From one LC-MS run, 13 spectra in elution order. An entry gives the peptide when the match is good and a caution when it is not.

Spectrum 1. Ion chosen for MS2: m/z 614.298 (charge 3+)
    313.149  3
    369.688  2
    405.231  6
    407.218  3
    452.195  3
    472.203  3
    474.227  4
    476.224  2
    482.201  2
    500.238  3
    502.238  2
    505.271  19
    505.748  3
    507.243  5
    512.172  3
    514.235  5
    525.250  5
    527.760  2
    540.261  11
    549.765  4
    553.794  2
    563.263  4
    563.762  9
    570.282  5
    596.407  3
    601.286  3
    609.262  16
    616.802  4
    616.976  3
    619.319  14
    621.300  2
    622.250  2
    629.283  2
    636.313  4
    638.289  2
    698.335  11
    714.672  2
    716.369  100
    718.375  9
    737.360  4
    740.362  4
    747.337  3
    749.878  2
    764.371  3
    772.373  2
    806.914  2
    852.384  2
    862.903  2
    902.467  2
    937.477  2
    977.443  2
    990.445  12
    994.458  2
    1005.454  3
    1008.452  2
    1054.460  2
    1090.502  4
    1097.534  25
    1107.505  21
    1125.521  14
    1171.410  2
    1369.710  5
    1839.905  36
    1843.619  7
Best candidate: DNLQ(deam)HKDSSVPNTGTAR (prob. 50%); else DN(deam)LQHKDSSVPNTGTAR (prob. 50%)
Peak identities under the best match: y7 716.37 | b10-H2O 1107.51 | y5 505.27 | b5 609.26 | y6 619.32 | b10 1125.52 | b6 737.36 | b10(2+) 563.26 | int(PNT) 313.15 | b4 472.20 | b7 852.38 | y14(2+) 749.88 | y9 902.47 | b9-H2O 1008.45

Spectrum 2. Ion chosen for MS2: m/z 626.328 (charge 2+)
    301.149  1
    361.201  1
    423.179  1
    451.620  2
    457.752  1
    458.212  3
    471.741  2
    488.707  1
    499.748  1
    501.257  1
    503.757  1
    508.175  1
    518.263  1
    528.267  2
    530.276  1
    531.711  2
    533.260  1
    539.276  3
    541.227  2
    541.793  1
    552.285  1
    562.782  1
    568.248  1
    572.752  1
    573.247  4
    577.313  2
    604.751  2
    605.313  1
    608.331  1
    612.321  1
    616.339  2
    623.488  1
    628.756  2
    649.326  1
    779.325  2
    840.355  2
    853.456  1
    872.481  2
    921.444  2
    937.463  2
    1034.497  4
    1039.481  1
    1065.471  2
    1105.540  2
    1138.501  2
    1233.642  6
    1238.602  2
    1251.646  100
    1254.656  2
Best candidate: WRN(deam)DGKLYAK (prob. 30%)
Peak identities: parent 1251.65 | b4 573.25 | b8 1034.50 | b3 458.21 | b9 1105.54

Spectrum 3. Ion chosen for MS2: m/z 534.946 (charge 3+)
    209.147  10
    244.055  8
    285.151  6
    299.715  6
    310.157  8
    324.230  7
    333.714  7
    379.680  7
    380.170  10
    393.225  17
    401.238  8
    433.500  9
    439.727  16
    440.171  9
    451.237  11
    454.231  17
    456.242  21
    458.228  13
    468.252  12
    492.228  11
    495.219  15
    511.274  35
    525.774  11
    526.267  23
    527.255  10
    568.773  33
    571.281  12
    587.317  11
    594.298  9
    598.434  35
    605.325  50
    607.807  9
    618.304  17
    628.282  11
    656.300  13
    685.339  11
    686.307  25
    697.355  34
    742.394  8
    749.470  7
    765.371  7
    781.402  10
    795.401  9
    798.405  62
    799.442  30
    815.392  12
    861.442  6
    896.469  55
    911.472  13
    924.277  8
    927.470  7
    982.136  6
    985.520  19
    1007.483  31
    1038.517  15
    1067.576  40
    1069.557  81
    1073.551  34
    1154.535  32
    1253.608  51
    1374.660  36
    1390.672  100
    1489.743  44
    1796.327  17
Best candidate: LVHVEEPH(cam)TETVR (prob. 35%)
Peak identities: y11 1390.67 | y7 896.47 | y10 1253.61 | y5 605.33 | y12 1489.74 | y9-H2O(2+) 568.77 | y9 1154.54 | y8-H2O 1007.48 | y10-H2O(2+) 618.30 | y7-H2O(2+) 439.73 | int(HVEE) 495.22 | y5-H2O 587.32 | y6-H2O 781.40

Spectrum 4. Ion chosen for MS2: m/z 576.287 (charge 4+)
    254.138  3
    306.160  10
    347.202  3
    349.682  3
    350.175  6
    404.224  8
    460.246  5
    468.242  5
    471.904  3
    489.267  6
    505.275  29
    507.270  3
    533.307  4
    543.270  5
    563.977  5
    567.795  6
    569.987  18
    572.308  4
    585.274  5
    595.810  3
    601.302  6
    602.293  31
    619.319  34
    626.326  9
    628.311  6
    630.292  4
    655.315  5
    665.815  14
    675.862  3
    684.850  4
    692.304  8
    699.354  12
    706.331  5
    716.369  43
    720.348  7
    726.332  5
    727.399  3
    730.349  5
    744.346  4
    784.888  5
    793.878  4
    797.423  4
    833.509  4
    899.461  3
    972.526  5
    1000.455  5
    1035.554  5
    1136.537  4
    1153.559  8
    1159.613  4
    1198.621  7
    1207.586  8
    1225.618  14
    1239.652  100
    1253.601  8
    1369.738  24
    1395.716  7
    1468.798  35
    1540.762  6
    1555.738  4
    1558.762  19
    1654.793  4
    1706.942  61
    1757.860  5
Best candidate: FWKDN(deam)LQHKDSSVPNTGTAR (prob. 85%)
Peak identities: y7 716.37 | y6 619.32 | y6-NH3 602.29 | y5 505.28 | y7-NH3 699.35 | a2 306.16 | b5 692.30 | y4 404.22 | b9 1198.62 | y7-NH3(2+) 350.18 | y6-H2O 601.30 | b13-H2O(2+) 784.89 | y8-H2O 797.42 | b12(2+) 744.35 | b13(2+) 793.88 | y7-H2O(2+) 349.68 | y3 347.20

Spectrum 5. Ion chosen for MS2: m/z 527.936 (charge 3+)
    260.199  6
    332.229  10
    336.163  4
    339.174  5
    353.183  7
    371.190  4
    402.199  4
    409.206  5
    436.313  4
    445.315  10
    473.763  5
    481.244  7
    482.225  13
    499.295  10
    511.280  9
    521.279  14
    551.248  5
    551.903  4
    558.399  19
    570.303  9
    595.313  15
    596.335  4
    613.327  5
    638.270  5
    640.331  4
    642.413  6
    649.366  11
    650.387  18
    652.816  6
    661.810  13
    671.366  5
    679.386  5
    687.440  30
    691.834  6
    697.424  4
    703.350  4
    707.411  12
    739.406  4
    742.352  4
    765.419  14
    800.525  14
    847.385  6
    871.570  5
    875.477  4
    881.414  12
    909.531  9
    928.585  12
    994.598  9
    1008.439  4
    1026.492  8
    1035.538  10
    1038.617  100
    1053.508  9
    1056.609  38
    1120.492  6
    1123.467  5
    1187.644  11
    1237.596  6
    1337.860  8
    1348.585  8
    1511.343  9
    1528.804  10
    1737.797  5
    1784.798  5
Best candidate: AKDQLTC(cam)N(deam)KFDLK (prob. 75%)
Peak identities: y5 650.39 | y6 765.42 | b11(2+) 661.81 | y9(2+) 570.30 | y8 1026.49 | b11-H2O(2+) 652.82 | y2 260.20 | y11(2+) 691.83 | b7(2+) 409.21 | b6-NH3 640.33

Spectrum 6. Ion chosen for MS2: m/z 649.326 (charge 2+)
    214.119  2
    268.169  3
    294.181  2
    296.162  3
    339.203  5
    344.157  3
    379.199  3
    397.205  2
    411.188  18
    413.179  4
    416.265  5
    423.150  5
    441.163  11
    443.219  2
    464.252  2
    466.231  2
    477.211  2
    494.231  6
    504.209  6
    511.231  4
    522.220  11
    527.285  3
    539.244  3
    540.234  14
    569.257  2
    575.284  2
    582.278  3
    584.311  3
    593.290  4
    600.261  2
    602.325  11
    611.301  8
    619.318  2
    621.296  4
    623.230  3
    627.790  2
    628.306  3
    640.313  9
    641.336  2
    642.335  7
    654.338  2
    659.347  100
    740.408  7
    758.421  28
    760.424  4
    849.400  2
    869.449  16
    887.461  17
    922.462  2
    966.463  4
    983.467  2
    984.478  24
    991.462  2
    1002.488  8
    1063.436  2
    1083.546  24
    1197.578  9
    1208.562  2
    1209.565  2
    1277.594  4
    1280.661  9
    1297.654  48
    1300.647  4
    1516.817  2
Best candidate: VN(-nh3)VDEVGGEALGR (prob. 65%)
Peak identities: y7 659.35 | y8 758.42 | y11-H2O 1083.55 | y10-H2O 984.48 | b4 411.19 | y9 887.46 | y9-H2O 869.45 | b5 540.23 | b5-H2O 522.22 | y6 602.33 | int(N(-nh3)VDE) 441.16 | parent-H2O(2+) 640.31 | y10 1002.49 | y8-H2O 740.41 | y4 416.27 | b6-H2O 621.30 | a3 268.17 | b3 296.16 | y5-H2O 527.29 | y6-H2O 584.31 | y7-H2O 641.34 | int(VGG) 214.12

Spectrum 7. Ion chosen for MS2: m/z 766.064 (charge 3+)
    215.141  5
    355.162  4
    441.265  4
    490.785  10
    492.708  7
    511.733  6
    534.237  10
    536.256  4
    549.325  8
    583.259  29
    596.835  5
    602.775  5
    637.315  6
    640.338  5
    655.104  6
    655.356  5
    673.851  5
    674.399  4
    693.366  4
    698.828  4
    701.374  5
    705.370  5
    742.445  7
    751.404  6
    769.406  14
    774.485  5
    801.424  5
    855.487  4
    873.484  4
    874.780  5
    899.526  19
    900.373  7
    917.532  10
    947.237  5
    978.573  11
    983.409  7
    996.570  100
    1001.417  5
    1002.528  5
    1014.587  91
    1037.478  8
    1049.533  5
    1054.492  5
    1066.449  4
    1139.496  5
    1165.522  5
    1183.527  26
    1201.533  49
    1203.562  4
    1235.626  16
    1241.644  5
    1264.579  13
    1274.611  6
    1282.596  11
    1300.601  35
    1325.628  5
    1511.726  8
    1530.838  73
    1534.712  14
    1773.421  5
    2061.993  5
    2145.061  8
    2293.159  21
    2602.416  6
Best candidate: no reliable match

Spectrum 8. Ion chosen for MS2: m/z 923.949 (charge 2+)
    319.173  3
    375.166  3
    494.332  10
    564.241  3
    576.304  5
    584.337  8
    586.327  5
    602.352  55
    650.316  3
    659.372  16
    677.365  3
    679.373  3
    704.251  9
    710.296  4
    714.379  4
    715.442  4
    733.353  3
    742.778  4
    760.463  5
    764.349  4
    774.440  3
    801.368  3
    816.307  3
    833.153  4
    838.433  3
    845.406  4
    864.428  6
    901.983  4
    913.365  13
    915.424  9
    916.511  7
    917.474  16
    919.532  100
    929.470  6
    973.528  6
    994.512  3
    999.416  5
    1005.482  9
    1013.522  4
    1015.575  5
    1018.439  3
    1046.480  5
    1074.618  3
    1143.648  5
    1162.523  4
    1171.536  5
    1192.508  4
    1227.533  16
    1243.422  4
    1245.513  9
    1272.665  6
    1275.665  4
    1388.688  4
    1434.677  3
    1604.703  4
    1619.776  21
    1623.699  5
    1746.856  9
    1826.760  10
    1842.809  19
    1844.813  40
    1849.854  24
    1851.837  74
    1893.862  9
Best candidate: (cam)-DIC(cam)EEQVNSLPGSITK (prob. 20%); else D(cam)IC(cam)EEQVNSLPGSITK (prob. 10%); else DIC(cam)E(cam)EQVNSLPGSITK (prob. 5%)
Peak identities under the best match: y6 602.35 | b10-H2O 1227.53 | b7-H2O 913.37 | parent-NH3(2+) 915.42 | b5 704.25 | y6-H2O 584.34 | y9 916.51 | y12 1272.67 | y10 1015.58 | y11 1143.65 | y7 715.44

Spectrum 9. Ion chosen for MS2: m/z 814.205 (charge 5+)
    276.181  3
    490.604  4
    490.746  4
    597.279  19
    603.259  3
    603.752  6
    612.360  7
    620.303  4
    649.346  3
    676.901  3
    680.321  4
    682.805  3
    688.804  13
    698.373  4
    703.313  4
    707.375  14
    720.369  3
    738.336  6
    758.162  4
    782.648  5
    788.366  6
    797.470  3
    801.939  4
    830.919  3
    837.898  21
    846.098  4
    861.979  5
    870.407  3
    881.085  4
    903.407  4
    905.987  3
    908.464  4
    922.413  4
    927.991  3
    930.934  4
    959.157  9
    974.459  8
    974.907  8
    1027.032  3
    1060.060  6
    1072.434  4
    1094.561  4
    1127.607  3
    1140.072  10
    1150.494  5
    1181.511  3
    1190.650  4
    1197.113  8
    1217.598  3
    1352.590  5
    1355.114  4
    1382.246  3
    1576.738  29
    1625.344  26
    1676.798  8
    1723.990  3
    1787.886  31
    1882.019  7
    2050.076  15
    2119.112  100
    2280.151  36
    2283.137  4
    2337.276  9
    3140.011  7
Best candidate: KAPDAGGC(cam)LHADPDLGVLC(cam)PTGC(cam)Q(-nh3)LQEALLQQERPIR (prob. 25%); else KAPDAGGC(cam)LHADPDLGVLC(cam)PTGC(cam)QLQ(-nh3)EALLQQERPIR (prob. 5%)
Peak identities under the best match: y19 2280.15 | b18 1787.89 | b17(2+) 837.90 | b12(2+) 597.28 | y18(3+) 707.38 | y20(2+) 1197.11 | b19(2+) 974.46 | y10(2+) 612.36 | b16(2+) 788.37 | b14(2+) 703.31 | y13(2+) 797.47 | b9 870.41

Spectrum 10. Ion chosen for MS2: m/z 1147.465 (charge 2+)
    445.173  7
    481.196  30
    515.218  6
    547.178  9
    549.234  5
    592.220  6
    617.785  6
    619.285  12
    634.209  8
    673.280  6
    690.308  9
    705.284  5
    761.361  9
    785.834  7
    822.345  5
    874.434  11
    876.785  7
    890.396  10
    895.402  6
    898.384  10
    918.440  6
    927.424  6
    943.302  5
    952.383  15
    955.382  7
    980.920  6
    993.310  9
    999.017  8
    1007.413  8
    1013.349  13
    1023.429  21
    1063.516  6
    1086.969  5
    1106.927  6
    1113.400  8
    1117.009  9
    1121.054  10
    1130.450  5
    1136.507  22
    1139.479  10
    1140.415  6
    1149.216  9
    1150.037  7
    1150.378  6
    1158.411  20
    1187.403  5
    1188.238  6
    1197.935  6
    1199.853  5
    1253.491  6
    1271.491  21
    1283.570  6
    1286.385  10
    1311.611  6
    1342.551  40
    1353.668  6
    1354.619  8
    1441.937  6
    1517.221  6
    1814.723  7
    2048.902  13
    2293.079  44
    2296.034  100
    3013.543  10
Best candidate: DTTC(cam)SSC(cam)QAFLANLDEFAED (prob. 90%)
Peak identities: b12 1342.55 | y4 481.20 | y10 1136.51 | y9 1023.43 | b11 1271.49 | b10 1158.41 | y8 952.38 | b5-H2O 547.18 | b6-H2O 634.21 | y12 1354.62 | b11-H2O 1253.49 | y5-H2O 592.22 | y11 1283.57 | b10-H2O 1140.42

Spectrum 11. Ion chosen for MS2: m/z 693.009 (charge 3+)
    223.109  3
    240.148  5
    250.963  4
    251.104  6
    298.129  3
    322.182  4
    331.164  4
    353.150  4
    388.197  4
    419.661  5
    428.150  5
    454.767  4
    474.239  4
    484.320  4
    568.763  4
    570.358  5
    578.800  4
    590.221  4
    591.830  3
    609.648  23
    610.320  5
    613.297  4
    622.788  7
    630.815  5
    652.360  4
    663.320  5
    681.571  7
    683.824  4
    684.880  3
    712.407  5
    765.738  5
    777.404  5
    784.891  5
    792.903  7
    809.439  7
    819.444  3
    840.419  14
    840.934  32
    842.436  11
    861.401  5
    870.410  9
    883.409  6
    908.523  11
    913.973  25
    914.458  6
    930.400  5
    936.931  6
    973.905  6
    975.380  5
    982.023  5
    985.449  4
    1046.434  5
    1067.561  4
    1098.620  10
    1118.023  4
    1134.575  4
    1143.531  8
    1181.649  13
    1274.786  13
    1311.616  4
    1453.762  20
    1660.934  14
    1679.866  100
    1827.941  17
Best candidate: unassigned

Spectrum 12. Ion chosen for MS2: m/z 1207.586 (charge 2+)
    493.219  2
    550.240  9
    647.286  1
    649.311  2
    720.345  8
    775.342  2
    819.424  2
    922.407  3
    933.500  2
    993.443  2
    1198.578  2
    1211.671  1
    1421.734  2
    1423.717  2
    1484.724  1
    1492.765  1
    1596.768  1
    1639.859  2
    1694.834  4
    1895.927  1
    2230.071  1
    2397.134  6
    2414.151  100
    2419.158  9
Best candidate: ANFDAQQFAGTW(diox)LLVAVGSAC(cam)R (prob. 35%)
Peak identities: parent 2414.15 | y5 550.24 | y7 720.35 | b15 1694.83 | b8 922.41 | y8 819.42 | y13 1421.73 | b9 993.44 | y6 649.31 | y4 493.22 | parent-H2O(2+) 1198.58 | b7 775.34 | y14 1492.77 | b6 647.29 | y17 1895.93

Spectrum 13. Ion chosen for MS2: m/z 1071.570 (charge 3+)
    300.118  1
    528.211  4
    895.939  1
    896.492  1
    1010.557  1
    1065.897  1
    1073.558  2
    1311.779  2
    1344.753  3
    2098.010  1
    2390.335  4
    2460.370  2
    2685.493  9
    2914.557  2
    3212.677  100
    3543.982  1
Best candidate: PSDPMPQAPALWIETTAYALLHLLLHEGK (prob. 60%)
Peak identities: parent 3212.68 | y24 2685.49 | b5 528.21 | y22 2460.37 | parent-NH3(3+) 1065.90 | y16-NH3(2+) 896.49 | b3 300.12

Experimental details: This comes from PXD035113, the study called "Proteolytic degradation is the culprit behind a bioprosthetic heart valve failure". organism=Homo sapiens. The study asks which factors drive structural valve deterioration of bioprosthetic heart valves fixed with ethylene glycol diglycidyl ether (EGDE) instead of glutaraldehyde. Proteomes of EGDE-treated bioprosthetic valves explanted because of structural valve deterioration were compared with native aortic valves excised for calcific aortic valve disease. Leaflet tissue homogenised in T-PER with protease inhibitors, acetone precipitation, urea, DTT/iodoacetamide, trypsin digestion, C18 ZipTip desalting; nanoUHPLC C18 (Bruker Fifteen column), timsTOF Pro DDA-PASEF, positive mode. Protease for the digest: trypsin.